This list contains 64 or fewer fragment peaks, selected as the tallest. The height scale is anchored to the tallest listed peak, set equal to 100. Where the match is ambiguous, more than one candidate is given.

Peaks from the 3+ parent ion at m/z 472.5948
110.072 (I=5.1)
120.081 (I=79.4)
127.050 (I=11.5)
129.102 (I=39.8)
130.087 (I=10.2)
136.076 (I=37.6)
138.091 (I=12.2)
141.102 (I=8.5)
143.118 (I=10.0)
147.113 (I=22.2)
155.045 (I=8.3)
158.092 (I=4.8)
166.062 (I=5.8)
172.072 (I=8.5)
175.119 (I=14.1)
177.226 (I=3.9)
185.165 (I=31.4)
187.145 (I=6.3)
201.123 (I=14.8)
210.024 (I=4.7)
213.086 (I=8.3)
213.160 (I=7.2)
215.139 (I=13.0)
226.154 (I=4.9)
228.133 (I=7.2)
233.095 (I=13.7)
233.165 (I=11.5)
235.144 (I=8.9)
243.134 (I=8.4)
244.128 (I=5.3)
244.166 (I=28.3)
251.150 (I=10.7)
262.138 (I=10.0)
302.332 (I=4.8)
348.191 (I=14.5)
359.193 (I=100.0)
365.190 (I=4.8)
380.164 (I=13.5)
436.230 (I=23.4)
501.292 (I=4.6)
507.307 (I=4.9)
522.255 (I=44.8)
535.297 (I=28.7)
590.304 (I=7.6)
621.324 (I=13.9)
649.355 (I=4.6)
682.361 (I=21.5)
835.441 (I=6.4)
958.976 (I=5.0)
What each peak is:
110.072 H immonium
120.081 F immonium
129.102 y1-H2O
130.087 y1-NH3
136.076 Y immonium
147.113 y1
185.165 int(LV-CO)
213.086 int(PD)
213.160 int(LV)
244.128 y2-H2O
251.150 b2
262.138 y2
359.193 y3
365.190 b3
436.230 b4
507.307 a5
522.255 y4
535.297 b5
621.324 y5
682.361 b6
Top hit: IHNAVFLVYPDK, 99%
Formula: C68H102N16O17
Theoretical neutral mass: 1414.7609 Da
Mass error: +1.2 ppm
Intensity explained: 65%
Backbone bonds with an ion: 10 of 11
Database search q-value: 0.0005
From protein: Aspartyl protease (Fjoh_4024, A5FCP0)
Precursor neutral mass: 1414.763 Da
Stretches of unproven order: I1-H2

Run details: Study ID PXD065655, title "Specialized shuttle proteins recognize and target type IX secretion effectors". Sample: Flavobacterium johnsoniae. Sample conditions: strain: CJ1827 (streptomycin-resistant derivative of ATCC 17061); material: cell lysate; medium: Casitone Yeast Extract (CYE); extract: anti-GFP co-immunoprecipitation after DSSO cross-linking. Digestion enzyme: trypsin. Recorded on Q Exactive Plus. Peaks come from MaxQuant's processed lists, in which most multiply charged fragments are given as 1+.